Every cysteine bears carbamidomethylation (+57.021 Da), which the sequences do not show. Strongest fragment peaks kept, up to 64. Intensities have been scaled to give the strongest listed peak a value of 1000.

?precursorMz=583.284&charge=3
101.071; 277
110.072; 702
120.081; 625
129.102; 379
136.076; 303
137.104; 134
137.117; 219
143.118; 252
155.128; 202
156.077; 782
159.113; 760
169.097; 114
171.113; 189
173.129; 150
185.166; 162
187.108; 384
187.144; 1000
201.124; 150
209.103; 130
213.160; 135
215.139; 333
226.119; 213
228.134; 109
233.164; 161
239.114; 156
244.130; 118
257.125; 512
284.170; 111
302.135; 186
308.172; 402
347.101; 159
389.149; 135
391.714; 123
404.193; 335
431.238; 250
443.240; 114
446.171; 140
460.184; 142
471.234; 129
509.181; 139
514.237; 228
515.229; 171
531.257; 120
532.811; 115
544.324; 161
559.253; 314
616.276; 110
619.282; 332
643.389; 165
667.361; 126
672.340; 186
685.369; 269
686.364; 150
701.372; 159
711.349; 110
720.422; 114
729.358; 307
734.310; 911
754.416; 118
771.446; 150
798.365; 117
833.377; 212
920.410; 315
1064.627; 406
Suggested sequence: LGCEVLGVSVDSQFTH (0.99)
Modifications: only the fixed ones | Formula: C75H118N20O26S | Intensity explained: 59% | Cleavages seen: 12 of 15 | Protein match: Peroxiredoxin-2 (PRDX2, P32119) | Protein's organism: Homo sapiens | Observed mass: 1746.830 Da
Fragment annotation: imm(Q) 101.07, imm(H) 110.07, imm(F) 120.08, a2 143.12, y1 156.08, internal-VS-CO 159.11, internal-VS-H2O 169.10, b2 171.11, internal-VL-CO 185.17, internal-VS 187.11, internal-VL 213.16, internal-GVS-H2O 226.12, y2-H2O 239.11, internal-GVS 244.13, y2 257.13, internal-SVD 302.14, internal-GCE 347.10, internal-CEV 389.15, y3 404.19, internal-GCEV 446.17, b4 460.18, y4-H2O 514.24, y4-NH3 515.23, a5 531.26, b5 559.25, y5 619.28, b6 672.34, b7-H2O 711.35, b7 729.36, y6 734.31, y7 833.38, y8 920.41

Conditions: Species sampled: Homo sapiens. Experimental condition: material: formalin-fixed paraffin-embedded tumor tissue; clinical group: diffuse large B-cell lymphoma; mixed: patient tumor and super-SILAC cell line standard; extract: tryptic peptides, strong anion exchange fractionation. For these spectra the fragmentation method was HCD.